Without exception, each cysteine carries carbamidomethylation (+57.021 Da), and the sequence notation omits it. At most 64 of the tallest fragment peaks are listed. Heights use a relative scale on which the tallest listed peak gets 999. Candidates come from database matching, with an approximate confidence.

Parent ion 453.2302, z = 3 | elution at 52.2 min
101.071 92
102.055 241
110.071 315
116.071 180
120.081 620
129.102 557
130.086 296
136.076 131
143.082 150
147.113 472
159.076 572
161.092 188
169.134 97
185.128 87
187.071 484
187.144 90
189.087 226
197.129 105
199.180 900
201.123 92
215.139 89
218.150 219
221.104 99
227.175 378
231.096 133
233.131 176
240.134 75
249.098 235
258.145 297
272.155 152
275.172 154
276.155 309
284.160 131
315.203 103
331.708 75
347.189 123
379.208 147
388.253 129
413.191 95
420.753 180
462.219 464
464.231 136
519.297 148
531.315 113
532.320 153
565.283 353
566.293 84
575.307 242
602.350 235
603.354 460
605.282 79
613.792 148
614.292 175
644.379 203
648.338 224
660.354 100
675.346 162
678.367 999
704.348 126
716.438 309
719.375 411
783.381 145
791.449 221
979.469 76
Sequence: LQHFQELGEEK
Estimated confidence: 99%
Modified residues: none; Elemental formula: C60H92N16O20; Calculated mass: 1356.6674 Da; Error: +1.0 ppm; Intensity explained: 32%; Bonds covered: 6 of 10; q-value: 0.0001; Taxon: Homo sapiens; Residues the ladder does not order: L1-H3, F4-Q5, G8-E9
Annotated peaks: 101.071 -> immonium Q; 102.055 -> immonium E; 110.071 -> immonium H; 120.081 -> immonium F; 129.102 -> y(1)-H2O+; 130.086 -> y(1)-NH3+; 147.113 -> y(1)+; 258.145 -> y(2)-H2O+; 276.155 -> y(2)+; 379.208 -> b(3)+; 413.191 -> int. QHF; 462.219 -> y(4)+; 575.307 -> y(5)+; 613.792 -> y(10)-H2O++; 614.292 -> y(10)-NH3++; 704.348 -> y(6)+; 783.381 -> b(6)+; 979.469 -> y(8)+
Probable co-eluting peptide: LLLTSTEK, charge 2, m/z 452.77; its peaks: 227.175 -> b(2)+; 464.231 -> y(4)+; 565.283 -> y(5)+; 678.367 -> y(6)+; 791.449 -> y(7)+

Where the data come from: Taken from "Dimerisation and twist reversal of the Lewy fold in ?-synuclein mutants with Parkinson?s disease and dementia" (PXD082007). Species sampled: Homo sapiens. Conditions of this sample: material: brain; extract: sarkosyl-insoluble fraction; method: label-free LC-MS/MS, Q Exactive Plus. The digestion used trypsin. Fragmentation by HCD.